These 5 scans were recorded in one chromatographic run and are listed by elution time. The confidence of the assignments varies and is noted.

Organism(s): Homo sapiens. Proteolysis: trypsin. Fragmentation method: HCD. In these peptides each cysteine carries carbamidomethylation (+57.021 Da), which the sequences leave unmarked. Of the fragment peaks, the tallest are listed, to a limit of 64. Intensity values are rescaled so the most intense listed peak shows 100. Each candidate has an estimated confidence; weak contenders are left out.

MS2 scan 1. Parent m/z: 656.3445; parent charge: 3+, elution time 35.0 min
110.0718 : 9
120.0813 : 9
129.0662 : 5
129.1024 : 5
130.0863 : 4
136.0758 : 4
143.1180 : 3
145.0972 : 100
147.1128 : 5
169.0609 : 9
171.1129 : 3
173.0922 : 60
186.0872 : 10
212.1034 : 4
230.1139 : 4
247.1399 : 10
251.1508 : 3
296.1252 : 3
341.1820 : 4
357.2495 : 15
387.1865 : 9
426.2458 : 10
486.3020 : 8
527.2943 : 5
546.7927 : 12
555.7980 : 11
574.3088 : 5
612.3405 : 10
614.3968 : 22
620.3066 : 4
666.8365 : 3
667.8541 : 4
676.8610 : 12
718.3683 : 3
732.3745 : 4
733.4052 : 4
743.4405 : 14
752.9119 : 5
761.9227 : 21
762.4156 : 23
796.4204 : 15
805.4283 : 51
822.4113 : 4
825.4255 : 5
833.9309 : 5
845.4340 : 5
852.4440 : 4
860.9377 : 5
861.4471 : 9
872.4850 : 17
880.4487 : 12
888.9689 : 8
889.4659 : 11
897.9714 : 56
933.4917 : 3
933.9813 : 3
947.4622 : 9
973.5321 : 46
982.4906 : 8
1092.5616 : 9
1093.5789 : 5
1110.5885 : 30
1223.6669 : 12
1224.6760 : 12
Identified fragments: [(147.1128, "y1 +K"), (357.2495, "y3 +PL"), (614.3968, "y5 +TR"), (743.4405, "y6 +E"), (872.4850, "y7 +E"), (973.5321, "y8 +T"), (1110.5885, "y9 +H"), (555.7980, "y9++"), (1223.6669, "y10 +L"), (612.3405, "y10++"), (676.8610, "y11++ +E"), (733.4052, "y12++ +L"), (805.4283, "y14++ +SG"), (897.9714, "y16++ +GQ"), (933.4917, "y17++ +A"), (173.0922, "b2 +TA"), (230.1139, "b3 +G"), (129.1024, "y1-H2O"), (130.0863, "y1-NH3"), (546.7927, "y9-H2O++"), (667.8541, "y11-H2O++"), (752.9119, "y13-H2O++"), (796.4204, "y14-H2O++"), (888.9689, "y16-H2O++"), (889.4659, "y16-NH3++"), (212.1034, "b3-H2O"), (145.0972, "a2"), (129.0662, "int. AG"), (143.1180, "int. GL-CO"), (171.1129, "int. GL"), (186.0872, "int. GQ"), (251.1508, "int. LH"), (387.1865, "int. SGLE"), (110.0718, "imm. H"), (1224.6760, "y10 13C")]
Peptide matches:
1. TAGQSGLELHTEETRPLK: 99%
Modified residues: none | Explained intensity: 74% | Protein match: Zinc finger and SCAN domain-containing protein 20 (ZSCAN20, P17040) | Order not fixed by the main ion series: S5-G6, T14-R15, P16-L17

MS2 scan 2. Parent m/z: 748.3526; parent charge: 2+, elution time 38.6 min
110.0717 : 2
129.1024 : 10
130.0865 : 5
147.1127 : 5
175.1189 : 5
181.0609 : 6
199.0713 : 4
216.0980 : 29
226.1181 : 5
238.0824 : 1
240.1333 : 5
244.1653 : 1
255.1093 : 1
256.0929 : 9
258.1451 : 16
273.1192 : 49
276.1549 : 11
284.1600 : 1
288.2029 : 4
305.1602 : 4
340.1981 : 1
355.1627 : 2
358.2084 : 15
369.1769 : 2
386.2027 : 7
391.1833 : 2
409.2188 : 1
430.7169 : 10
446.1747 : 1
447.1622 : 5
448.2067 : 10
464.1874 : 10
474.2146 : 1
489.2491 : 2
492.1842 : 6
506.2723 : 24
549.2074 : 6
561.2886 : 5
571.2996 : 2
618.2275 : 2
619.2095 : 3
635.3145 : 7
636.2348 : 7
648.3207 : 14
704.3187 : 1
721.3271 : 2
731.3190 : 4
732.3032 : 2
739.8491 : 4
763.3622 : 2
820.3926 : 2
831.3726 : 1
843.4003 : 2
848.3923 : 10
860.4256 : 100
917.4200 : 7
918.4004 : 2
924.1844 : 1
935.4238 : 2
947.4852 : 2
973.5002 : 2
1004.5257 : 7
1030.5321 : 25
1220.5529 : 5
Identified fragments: [(147.1127, "y1 +K"), (276.1549, "y2 +E"), (391.1833, "y3 +D"), (448.2067, "y4 +G"), (561.2886, "y5 +L"), (648.3207, "y6 +S"), (1004.5257, "y10"), (571.2996, "y11++ +H"), (492.1842, "b4"), (549.2074, "b5 +G"), (636.2348, "b6 +S"), (848.3923, "b8 +LV"), (935.4238, "b9 +S"), (1220.5529, "b12 +LGD"), (129.1024, "y1-H2O"), (130.0865, "y1-NH3"), (258.1451, "y2-H2O"), (618.2275, "b6-H2O"), (619.2095, "b6-NH3"), (731.3190, "b7-H2O"), (732.3032, "b7-NH3"), (831.3726, "b8-NH3"), (917.4200, "b9-H2O"), (918.4004, "b9-NH3"), (464.1874, "a4"), (820.3926, "a8"), (739.8491, "precursor-NH3++"), (110.0717, "imm. H")]
Peptide matches:
1. (pyro)-QENHGSLVSLGDEK: 99%
Modified residues: cyclisation to pyroglutamate on the N-terminus | Explained intensity: 32% | Protein match: Zinc finger protein with KRAB and SCAN domains 3 (ZKSCAN3, Q9BRR0) | Order not fixed by the main ion series: Q1-N3, L7-V8

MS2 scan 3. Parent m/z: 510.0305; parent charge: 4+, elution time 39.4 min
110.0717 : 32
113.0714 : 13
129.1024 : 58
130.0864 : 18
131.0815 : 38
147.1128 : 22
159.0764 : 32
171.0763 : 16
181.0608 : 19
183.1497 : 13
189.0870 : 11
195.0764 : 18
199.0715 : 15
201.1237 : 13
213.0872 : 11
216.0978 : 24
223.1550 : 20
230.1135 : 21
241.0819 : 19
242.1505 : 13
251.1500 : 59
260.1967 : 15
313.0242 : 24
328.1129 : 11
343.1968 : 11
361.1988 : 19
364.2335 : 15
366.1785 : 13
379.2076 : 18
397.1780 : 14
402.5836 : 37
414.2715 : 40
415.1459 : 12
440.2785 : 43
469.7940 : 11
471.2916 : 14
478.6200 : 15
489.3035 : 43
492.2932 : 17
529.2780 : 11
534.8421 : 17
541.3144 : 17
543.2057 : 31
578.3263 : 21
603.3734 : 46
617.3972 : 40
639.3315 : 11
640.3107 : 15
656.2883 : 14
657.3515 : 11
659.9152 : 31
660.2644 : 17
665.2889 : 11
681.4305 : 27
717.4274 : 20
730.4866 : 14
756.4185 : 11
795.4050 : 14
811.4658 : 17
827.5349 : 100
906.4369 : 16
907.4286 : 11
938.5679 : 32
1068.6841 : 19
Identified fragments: [(147.1128, "y1 +K"), (260.1967, "y2 +L"), (489.3035, "y4 +TQ"), (617.3972, "y5 +K"), (730.4866, "y6 +L"), (827.5349, "y7 +P"), (414.2715, "y7++"), (1068.6841, "y9 +LQ"), (534.8421, "y9++"), (603.3734, "y10++ +H"), (402.5836, "y10+++"), (659.9152, "y11++ +I"), (440.2785, "y11+++"), (717.4274, "y12++ +D"), (478.6200, "y12+++"), (811.4658, "y14++ +ST"), (541.3144, "y14+++"), (159.0764, "b2 +AS"), (129.1024, "y1-H2O"), (130.0864, "y1-NH3"), (471.2916, "y4-H2O"), (938.5679, "y8-NH3"), (131.0815, "a2"), (171.0763, "int. ST-H2O"), (189.0870, "int. ST"), (216.0978, "int. SQ"), (223.1550, "int. IH-CO"), (230.1135, "int. TQ"), (242.1505, "int. LQ"), (251.1500, "int. IH"), (343.1968, "int. TQL"), (364.2335, "int. IHL"), (366.1785, "int. DIH"), (379.2076, "int. HLQ"), (492.2932, "int. IHLQ"), (681.4305, "int. PLKTQL"), (110.0717, "imm. H")]
Peptide matches:
1. ASQESTDIHLQPLKTQLK: 99%
Modified residues: none | Explained intensity: 72% | Protein match: Zinc finger protein 397 (ZNF397, Q8NF99) | Order not fixed by the main ion series: A1-S2, Q3-E4, S5-T6, L10-Q11, T15-Q16

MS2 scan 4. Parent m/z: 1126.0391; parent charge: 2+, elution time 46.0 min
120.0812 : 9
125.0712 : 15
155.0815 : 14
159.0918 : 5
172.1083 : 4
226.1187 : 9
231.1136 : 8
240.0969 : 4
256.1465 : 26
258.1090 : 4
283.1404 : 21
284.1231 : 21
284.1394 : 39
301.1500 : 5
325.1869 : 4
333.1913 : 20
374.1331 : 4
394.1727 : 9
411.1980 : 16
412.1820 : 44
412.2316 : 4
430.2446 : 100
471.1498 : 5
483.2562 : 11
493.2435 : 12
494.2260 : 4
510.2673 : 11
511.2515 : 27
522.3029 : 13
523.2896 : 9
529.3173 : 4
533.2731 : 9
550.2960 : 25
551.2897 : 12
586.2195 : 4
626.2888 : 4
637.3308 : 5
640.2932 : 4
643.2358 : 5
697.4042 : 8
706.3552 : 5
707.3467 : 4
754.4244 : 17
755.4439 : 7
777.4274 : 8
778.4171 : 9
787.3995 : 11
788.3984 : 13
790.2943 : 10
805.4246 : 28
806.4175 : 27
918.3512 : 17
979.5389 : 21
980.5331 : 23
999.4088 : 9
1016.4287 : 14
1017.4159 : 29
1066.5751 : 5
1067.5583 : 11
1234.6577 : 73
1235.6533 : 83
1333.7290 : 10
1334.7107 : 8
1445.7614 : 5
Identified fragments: [(333.1913, "y2 +WK"), (430.2446, "y3 +P"), (529.3173, "y4 +V"), (697.4042, "y6 +PA"), (754.4244, "y7 +G"), (979.5389, "y9 +PQ"), (1066.5751, "y10 +S"), (1234.6577, "y12 +PA"), (1333.7290, "y13 +V"), (790.2943, "b7"), (918.3512, "b8 +Q"), (1017.4159, "b9 +V"), (412.2316, "y3-H2O"), (787.3995, "y15-NH3++"), (374.1331, "b3-H2O"), (586.2195, "b5-H2O"), (643.2358, "b6-H2O"), (999.4088, "b9-H2O"), (226.1187, "int. GPA"), (283.1404, "int. PQG"), (284.1231, "int. PGQ(deam)"), (325.1869, "int. QVP"), (412.1820, "int. PGQ(deam)Q"), (511.2515, "int. PGQ(deam)QV"), (550.2960, "int. PQGPAV"), (120.0812, "imm. F"), (159.0918, "imm. W"), (1235.6533, "y12 13C")]
Peptide matches:
1. EFDDPGQ(deam)QVPASPQGPAVPWK: 90%
2. EFDDPGQQ(deam)VPASPQGPAVPWK: 10%
Modified residues: deamidation on Q7 | Explained intensity: 60% | Protein match: Zinc finger protein 397 (ZNF397, Q8NF99) | Order not fixed by the main ion series: E1-Q7, P10-A11, P13-Q14, P16-A17, W20-K21

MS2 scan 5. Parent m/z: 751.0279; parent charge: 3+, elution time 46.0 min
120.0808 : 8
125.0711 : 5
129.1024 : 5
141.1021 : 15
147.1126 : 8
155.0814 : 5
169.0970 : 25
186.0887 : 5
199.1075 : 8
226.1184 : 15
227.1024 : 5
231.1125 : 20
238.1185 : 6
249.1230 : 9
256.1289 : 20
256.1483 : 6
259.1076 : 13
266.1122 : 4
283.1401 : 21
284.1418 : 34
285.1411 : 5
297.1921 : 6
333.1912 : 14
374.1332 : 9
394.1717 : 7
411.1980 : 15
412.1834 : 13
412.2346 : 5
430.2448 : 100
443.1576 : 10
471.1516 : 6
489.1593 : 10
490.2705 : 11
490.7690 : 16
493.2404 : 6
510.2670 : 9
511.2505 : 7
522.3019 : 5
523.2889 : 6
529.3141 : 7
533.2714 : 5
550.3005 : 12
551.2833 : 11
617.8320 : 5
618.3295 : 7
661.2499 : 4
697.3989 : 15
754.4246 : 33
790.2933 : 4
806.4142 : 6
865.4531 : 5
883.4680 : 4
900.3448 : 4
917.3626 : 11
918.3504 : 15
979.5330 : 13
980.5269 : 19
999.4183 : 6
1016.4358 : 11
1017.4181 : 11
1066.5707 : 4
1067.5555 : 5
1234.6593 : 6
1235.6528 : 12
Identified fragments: [(147.1126, "y1 +K"), (333.1912, "y2 +W"), (430.2448, "y3 +P"), (529.3141, "y4 +V"), (697.3989, "y6 +PA"), (754.4246, "y7 +G"), (979.5330, "y9 +PQ"), (490.2705, "y9++"), (1066.5707, "y10 +S"), (1234.6593, "y12 +PA"), (617.8320, "y12++"), (661.2499, "b6"), (790.2933, "b7 +Q(deam)"), (918.3504, "b8 +Q"), (1017.4181, "b9 +V"), (129.1024, "y1-H2O"), (412.2346, "y3-H2O"), (865.4531, "y8-NH3"), (259.1076, "b2-H2O"), (374.1332, "b3-H2O"), (489.1593, "b4-H2O"), (900.3448, "b8-H2O"), (999.4183, "b9-H2O"), (249.1230, "a2"), (141.1021, "int. PA-CO"), (155.0814, "int. PG"), (169.0970, "int. PA"), (186.0887, "int. QG"), (226.1184, "int. PQ"), (238.1185, "int. PAS-H2O"), (256.1289, "int. PAS"), (283.1401, "int. PQG"), (284.1418, "int. PW"), (412.1834, "int. PGQ(deam)Q"), (511.2505, "int. PGQ(deam)QV"), (550.3005, "int. PQGPAV"), (120.0808, "imm. F")]
Peptide matches:
1. EFDDPGQ(deam)QVPASPQGPAVPWK: 80%
2. EFDDPGQQ(deam)VPASPQGPAVPWK: 15%
Protein match: Zinc finger protein 397 (ZNF397, Q8NF99)